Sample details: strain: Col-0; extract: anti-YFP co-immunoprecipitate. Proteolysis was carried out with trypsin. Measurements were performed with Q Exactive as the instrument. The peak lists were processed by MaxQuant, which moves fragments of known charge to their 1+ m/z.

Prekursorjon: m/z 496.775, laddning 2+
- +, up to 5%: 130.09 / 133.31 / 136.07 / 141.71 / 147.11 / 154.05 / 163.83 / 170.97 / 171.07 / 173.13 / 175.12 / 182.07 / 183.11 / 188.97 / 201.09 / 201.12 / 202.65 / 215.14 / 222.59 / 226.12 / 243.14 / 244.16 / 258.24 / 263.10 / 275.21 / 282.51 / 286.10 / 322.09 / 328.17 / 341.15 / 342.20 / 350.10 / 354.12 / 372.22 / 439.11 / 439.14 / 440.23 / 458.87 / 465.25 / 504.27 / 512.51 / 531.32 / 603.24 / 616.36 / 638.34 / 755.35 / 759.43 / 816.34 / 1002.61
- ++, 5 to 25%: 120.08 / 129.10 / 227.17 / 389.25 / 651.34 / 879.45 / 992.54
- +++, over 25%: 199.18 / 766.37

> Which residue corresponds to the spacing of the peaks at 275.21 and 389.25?
Observed difference: 114.04. Matching residue: asparagine (N). Residue mass: 114.04.

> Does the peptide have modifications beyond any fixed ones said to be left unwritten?
No, none to report.

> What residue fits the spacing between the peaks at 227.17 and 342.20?
The residue matching the gap of 115.03 is aspartate (D), residue mass 115.03.

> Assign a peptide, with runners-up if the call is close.
LIDFDNKK [high]

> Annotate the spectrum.
120.08 → imm(F)
129.10 → y1-H2O
130.09 → y1-NH3
147.11 → y1
199.18 → a2
227.17 → b2
243.14 → internal NK
263.10 → internal DF
275.21 → y2
342.20 → b3
372.22 → y3-NH3
389.25 → y3
440.23 → y7++
504.27 → y4
651.34 → y5
766.37 → y6
879.45 → y7
992.54 → precursor

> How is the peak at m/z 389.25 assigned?
The peak at m/z 389.25 is assigned to y3, which represents the last 3 residues (NKK), charge 1+.

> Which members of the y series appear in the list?
y1, y2, y3, y4, y5, y6 and y7.